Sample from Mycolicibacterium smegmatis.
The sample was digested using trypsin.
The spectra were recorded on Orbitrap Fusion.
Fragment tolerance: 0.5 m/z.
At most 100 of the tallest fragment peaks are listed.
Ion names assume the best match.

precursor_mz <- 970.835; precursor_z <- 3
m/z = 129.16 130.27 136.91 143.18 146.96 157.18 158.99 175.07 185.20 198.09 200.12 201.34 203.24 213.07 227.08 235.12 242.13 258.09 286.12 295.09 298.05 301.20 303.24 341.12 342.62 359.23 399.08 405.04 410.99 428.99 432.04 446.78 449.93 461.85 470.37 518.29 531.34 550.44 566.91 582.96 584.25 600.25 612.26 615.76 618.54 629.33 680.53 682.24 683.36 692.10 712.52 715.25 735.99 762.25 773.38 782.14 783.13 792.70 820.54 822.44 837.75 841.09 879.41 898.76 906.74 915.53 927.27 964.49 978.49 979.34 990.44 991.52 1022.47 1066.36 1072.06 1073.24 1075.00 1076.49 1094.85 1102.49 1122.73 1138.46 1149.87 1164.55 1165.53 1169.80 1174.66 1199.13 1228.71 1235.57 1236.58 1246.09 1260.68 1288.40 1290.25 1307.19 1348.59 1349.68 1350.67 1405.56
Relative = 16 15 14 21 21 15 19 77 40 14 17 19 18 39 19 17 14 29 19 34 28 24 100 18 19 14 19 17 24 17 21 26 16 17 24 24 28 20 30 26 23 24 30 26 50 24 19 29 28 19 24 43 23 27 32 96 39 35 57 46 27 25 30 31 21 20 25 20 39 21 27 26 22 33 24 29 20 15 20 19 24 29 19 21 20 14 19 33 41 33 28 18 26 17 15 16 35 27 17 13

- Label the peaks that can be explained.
  158.99 W immonium; 175.07 y1+; 303.24 y2+; 582.96 b10++ or y16+++; 618.54 b11++; 629.33 b6+; 683.36 y5+; 782.14 y14++; 820.54 y6+; 879.41 b8+; 898.76 y24+++; 915.53 y7-H2O+; 978.49 b9+; 979.34 b9+ iso1; 990.44 y8+; 1073.24 y19++; 1164.55 b10+; 1235.57 b11+; 1236.58 b11+ iso1; 1348.59 b12+; 1349.68 b12+ iso1; 1405.56 y25++

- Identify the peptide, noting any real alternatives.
  TDAGFHHIVWALPGGTLFGIHQHDKR
Probability: 99%
Other possibilities: none close

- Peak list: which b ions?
  b6, b8, b9, b10, b11 and b12.